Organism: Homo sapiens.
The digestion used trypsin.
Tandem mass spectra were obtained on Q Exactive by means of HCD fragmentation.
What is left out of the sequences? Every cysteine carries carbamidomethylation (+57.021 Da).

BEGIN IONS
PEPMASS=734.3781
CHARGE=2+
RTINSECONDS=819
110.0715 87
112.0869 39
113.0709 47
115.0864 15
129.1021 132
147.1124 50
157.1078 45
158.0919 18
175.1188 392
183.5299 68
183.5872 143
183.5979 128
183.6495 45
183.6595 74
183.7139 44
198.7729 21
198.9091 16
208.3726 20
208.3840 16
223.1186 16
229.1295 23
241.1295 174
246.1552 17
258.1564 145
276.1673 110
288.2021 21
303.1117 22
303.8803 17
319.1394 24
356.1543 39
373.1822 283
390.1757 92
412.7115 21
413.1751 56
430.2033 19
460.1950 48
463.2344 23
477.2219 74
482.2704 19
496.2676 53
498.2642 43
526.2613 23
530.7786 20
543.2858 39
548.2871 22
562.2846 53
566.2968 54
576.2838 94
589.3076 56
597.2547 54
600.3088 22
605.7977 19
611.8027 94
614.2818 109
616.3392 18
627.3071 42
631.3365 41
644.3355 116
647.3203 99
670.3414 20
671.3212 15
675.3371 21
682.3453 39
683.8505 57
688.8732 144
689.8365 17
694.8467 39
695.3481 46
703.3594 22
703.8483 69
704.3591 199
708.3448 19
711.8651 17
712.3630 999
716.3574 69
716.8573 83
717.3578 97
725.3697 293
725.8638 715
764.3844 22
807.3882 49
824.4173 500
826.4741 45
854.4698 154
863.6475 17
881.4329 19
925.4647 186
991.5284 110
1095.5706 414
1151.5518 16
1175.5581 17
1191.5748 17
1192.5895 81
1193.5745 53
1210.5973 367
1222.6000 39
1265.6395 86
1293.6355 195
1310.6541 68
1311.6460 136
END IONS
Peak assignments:
- y1 +R, 175.1188
- y2 +A, 246.1552
- y4 +CA, 477.2219
- y5 +H, 614.2818
- y7 +PL, 824.4173
- y7++, 412.7115
- y8 +T, 925.4647
- y8++, 463.2344
- y10 +GL, 1095.5706
- y10++, 548.2871
- y11 +D, 1210.5973
- y11++, 605.7977
- y12++ +R, 683.8505
- b2 +TR, 258.1564
- b3 +D, 373.1822
- b4 +G, 430.2033
- b5 +L, 543.2858
- b6 +T, 644.3355
- b8 +PL, 854.4698
- b9 +H, 991.5284
- b9++, 496.2676
- b10 +C, 1151.5518
- b10++, 576.2838
- b11 +A, 1222.6000
- b11++, 611.8027
- b12 +A, 1293.6355
- b12++, 647.3203
- y1-H2O, 157.1078
- y1-NH3, 158.0919
- y2-NH3, 229.1295
- y4-NH3, 460.1950
- y5-NH3, 597.2547
- y7-NH3, 807.3882
- y11-H2O, 1192.5895
- y11-NH3, 1193.5745
- y12-NH3++, 675.3371
- b2-NH3, 241.1295
- b3-NH3, 356.1543
- b4-NH3, 413.1751
- b5-NH3, 526.2613
- b6-NH3, 627.3071
- a6, 616.3392
- a8, 826.4741
- a12, 1265.6395
- p-H2O++, 725.3697
- p-NH3++, 725.8638
- internal CAA, 303.1117
- H immonium, 110.0715
- R-NH3 immonium, 112.0869
Best match: TRDGLTPLHCAAR
Probability: 0.99
PTMs: only the fixed ones
Chemical formula: C60H102N22O19S
Explained intensity: 61%
Bond coverage: 11 of 12
Protein: Ankyrin-2 (ANK2, Q01484)
Location: 296-308
Organism: Homo sapiens
Order not shown by the fragments: P7-L8